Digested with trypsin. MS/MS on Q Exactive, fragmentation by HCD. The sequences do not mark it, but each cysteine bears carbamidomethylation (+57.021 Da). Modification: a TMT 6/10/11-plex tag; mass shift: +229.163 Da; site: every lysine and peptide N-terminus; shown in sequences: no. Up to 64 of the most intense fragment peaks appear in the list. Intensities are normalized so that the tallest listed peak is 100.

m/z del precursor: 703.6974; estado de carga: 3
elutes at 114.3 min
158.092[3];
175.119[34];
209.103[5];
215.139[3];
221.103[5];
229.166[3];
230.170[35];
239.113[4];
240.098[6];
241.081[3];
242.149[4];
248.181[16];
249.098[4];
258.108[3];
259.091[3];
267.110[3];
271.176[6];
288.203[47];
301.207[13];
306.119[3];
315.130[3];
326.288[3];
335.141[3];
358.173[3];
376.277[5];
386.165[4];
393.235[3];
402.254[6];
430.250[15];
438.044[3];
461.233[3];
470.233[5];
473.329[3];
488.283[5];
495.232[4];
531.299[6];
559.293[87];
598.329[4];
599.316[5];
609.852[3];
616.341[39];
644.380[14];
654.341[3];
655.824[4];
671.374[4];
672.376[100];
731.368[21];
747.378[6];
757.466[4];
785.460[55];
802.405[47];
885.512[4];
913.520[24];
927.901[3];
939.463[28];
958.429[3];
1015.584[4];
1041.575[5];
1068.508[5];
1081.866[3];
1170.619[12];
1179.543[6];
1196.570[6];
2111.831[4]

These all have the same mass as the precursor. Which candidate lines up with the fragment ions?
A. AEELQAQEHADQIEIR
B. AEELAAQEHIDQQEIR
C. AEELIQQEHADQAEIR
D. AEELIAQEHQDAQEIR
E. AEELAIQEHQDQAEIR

C - AEELIQQEHADQAEIR. The b and y ions that match come to 6 for A, 6 for B, 20 for C, 10 for D and 10 for E.

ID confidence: almost certain
Fragment ions:
ion	m/z
y1-17	158.092
y1	175.119
int. HA	209.103
tag ion	230.170
int. EH-28	239.113
int. QE-18	240.098
int. EE-18	241.081
int. IQ	242.149
int. EH-18	249.098
int. QE	258.108
int. EE	259.091
int. EH	267.110
y2-17	271.176
y2	288.203
b1	301.207
int. ADQ	315.130
int. QQE	386.165
a2	402.254
b2	430.250
y8-18^2	461.233
y8^2	470.233
y4	488.283
a3	531.299
b3	559.293
y5-18	598.329
y5-17	599.316
y5	616.341
a4	644.380
b9^2	654.341
b4	672.376
y6	731.368
b11^2	747.378
a5	757.466
b5	785.460
y7	802.405
b6	913.520
y8	939.463
b7	1041.575
y9	1068.508
b8	1170.619
y10-17	1179.543
y10	1196.570